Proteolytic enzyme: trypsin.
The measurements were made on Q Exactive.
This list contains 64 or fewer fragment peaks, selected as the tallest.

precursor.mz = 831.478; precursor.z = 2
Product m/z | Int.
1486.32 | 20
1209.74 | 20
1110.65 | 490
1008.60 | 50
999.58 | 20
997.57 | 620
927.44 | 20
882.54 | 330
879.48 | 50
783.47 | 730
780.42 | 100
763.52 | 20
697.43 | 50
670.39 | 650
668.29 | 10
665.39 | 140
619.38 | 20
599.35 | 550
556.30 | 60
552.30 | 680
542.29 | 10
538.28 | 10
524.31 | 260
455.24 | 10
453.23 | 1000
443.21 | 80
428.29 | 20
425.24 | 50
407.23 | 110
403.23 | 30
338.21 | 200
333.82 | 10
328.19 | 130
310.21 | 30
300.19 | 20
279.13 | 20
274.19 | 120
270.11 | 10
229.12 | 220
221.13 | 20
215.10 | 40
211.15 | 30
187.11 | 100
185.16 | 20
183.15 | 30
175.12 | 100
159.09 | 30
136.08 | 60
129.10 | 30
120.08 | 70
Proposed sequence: [Gln->pyro-Glu]-QILDVIDVIAPVEVR
Conf.: confident
Modifications: cyclisation to pyroglutamate on the N-terminus
Chemical formula: C76H128N18O23
Calculated mass: 1660.9400 Da
Bonds covered: 11 of 14
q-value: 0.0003
Measured neutral mass: 1660.941 Da
Matched peaks: 175.12: y1+; 187.11: internal-DV-CO; 215.10: internal-DV; 229.12: internal-LD; 274.19: y2+; 310.21: a3+; 328.19: internal-LDV; 338.21: b3+; 403.23: y3+; 425.24: a4+; 443.21: internal-DVID; 453.23: b4+; 524.31: a5+; 552.30: b5+; 599.35: y5+; 665.39: b6+; 670.39: y6+; 780.42: b7+; 783.47: y7+; 879.48: b8+; 882.54: y8+; 997.57: y9+; 1110.65: y10+